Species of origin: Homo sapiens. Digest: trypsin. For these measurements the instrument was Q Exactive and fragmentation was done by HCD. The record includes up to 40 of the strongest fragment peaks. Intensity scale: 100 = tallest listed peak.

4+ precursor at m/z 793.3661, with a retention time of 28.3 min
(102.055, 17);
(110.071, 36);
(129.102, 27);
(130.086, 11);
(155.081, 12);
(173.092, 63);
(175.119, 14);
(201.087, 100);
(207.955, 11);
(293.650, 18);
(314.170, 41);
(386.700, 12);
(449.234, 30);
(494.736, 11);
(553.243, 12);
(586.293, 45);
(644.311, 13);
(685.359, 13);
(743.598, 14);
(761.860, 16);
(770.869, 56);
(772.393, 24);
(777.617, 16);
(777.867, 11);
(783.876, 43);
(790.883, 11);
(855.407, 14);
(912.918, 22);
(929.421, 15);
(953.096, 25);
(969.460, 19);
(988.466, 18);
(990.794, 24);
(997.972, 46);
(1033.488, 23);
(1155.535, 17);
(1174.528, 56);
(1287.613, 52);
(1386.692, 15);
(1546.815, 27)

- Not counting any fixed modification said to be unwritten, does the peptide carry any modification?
  Affirmative: oxidation on M7.

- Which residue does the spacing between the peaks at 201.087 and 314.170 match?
  The spacing comes out at 113.083. That corresponds to leucine or isoleucine (L/I), residue mass 113.084.

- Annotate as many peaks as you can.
  y_5: 449.234
y_6: 586.293
y_6++: 293.650
y_7: 685.359
y_8: 772.393
y_8++: 386.700
y_10: 988.466
y_10++: 494.736
y_12: 1174.528
y_13: 1287.613
y_13++: 644.311
y_14: 1386.692
y_16++: 790.883
y_17++: 855.407
y_18++: 912.918
y_19++: 969.460
y_20++: 997.972
y_21++: 1033.488
y_27+++: 929.421
y_28+++: 953.096
y_29+++: 990.794
b_2: 201.087
b_3: 314.170
b_10++: 553.243
y_1-H2O: 129.102
y_1-NH3: 130.086
a_2: 173.092
imm(E): 102.055
imm(H): 110.071

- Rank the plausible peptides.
  AELADSM(ox)KNEAGIDEGHVIGESESVHSGASK
Est. probability: 0.99

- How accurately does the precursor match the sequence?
  The theoretical m/z is 793.3690, which gives an error of -3.7 ppm.